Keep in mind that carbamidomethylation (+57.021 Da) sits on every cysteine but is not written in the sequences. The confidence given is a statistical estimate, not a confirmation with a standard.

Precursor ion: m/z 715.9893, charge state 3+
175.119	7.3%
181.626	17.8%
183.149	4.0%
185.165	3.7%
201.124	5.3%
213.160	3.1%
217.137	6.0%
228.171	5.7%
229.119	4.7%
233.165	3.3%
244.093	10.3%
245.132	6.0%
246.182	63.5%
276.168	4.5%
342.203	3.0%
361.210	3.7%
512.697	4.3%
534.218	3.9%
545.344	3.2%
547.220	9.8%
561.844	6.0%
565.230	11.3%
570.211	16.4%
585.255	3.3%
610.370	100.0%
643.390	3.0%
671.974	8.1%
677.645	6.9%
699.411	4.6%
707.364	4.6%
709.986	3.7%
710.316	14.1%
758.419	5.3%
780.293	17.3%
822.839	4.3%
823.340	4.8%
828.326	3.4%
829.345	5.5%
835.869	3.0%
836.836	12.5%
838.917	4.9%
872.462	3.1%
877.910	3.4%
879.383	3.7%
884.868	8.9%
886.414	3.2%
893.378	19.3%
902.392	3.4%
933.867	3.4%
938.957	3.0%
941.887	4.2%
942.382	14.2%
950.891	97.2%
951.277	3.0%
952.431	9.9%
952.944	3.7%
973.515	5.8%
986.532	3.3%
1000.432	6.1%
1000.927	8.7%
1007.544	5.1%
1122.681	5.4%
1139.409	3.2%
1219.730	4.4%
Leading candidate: DQMQQQLNDYEQLLDVK, carrying a calcium ion in place of two protons (+37.947 Da) at an undetermined site (low, 40%)
Observed mass: 2144.946 Da
Assigned peaks: 228.171: y2-H2O+; 244.093: b2+; 246.182: y2+; 361.210: y3+; 677.645: y16+++; 709.986: precursor-H2O+++; 710.316: precursor-NH3+++; 886.414: y14++; 1007.544: y8+; 1139.409: b9+

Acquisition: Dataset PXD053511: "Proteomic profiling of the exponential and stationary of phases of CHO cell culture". The sample was taken from Cricetulus griseus. Experimental condition: strain: CHO-K1GS (non-antibody producing); material: cell pellet; medium: CD FortiCHO with 4 mM L-glutamine; treatment: cycloheximide before harvest; dose: 100 µg/ml for 5 min; time: 96 h (exponential phase). Proteins were digested with trypsin. Instrument used: Orbitrap Eclipse. Fragmentation used: HCD.